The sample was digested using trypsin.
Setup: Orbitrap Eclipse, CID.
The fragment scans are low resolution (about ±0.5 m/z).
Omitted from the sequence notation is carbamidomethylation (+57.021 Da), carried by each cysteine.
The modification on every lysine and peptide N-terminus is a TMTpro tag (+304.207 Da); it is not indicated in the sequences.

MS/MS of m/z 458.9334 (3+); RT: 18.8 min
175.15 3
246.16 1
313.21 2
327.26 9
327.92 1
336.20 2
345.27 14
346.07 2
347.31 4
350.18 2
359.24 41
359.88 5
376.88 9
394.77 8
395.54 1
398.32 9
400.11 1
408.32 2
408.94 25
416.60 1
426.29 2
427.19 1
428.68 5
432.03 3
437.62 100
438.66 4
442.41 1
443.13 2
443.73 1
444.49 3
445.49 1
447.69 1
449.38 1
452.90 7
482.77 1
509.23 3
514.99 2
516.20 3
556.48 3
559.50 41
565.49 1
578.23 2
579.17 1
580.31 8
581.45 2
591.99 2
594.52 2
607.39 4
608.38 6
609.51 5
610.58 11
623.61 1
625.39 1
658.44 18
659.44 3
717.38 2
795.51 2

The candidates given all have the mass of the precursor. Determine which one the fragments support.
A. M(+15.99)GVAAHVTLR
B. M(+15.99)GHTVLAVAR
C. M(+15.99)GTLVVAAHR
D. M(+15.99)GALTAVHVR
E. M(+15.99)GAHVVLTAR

E

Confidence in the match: secure
Peaks accounted for:
175.15	y1
347.31	y3
359.24	b4^2+
398.32	y7^2+
408.94	b5^2+
509.23	b2
514.99	b7^2+
556.48	b8-H2O^2+
559.50	y5
580.31	b3
581.45	b3 isotope
591.99	b9-H2O^2+
658.44	y6
659.44	y6 isotope